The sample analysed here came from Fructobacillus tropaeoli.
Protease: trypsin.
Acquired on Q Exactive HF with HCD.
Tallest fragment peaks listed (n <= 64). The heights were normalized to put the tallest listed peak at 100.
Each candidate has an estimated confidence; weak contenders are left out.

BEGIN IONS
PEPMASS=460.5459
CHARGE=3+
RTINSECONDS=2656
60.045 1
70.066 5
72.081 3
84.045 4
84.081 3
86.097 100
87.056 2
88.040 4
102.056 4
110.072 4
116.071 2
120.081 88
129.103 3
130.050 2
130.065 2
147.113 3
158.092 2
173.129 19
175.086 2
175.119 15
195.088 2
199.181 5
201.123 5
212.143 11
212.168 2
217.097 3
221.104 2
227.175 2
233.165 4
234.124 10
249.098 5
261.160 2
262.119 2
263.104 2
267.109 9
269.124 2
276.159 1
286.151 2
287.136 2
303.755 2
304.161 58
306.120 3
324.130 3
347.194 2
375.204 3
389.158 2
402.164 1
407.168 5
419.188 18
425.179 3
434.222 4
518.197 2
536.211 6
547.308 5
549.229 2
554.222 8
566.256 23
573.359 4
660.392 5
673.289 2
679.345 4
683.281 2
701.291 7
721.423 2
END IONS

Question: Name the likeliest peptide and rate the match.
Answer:
  EHGTEFLFDER	0.99

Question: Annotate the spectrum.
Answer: imm E-H2O = 84.045, imm L/I = 86.097, imm D = 88.040, a1 = 102.056, imm H = 110.072, imm F = 120.081, y1-NH3 = 158.092, y1 = 175.119, int. HG = 195.088, int. FL-CO = 233.165, b2-H2O = 249.098, int. FL = 261.160, int. FD = 263.104, b2 = 267.109, y2-H2O = 286.151, y2-NH3 = 287.136, y2 = 304.161, b3-H2O = 306.120, b3 = 324.130, y3-NH3 = 402.164, b4-H2O = 407.168, y3 = 419.188, b4 = 425.179, b5-H2O = 536.211, y4-NH3 = 549.229, b5 = 554.222, y4 = 566.256, y5 = 679.345, b6-H2O = 683.281, b6 = 701.291
Probable second peptide in the scan: NFLLSAEK (2+), giving y1 = 147.113, b2 = 262.119, y3 = 347.194, b3 = 375.204, y4 = 434.222, y5 = 547.308, y6 = 660.392